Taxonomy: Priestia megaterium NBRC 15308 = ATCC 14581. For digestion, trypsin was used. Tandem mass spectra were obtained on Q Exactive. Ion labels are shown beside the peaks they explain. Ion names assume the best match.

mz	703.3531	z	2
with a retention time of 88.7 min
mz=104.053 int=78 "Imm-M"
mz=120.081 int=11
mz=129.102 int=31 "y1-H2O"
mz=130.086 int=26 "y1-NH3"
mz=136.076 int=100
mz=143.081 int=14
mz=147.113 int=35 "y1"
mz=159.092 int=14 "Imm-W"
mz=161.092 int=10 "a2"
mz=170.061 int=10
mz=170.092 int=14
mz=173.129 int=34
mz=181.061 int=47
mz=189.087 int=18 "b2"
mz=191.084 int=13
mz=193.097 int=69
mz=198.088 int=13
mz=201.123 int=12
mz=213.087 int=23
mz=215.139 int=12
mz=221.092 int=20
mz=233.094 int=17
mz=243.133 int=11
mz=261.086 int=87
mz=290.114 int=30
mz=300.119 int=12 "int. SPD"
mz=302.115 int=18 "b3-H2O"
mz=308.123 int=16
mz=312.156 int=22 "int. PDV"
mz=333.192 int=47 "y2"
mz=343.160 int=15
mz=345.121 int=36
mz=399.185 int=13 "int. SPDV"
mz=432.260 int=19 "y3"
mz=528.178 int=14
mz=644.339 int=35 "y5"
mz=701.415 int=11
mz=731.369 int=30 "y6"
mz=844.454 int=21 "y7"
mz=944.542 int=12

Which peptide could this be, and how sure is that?
TSMEILSPDVWK
How sure: 99%

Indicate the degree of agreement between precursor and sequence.
The calculated m/z equals 703.3552; accordingly, the error equals -3.0 ppm.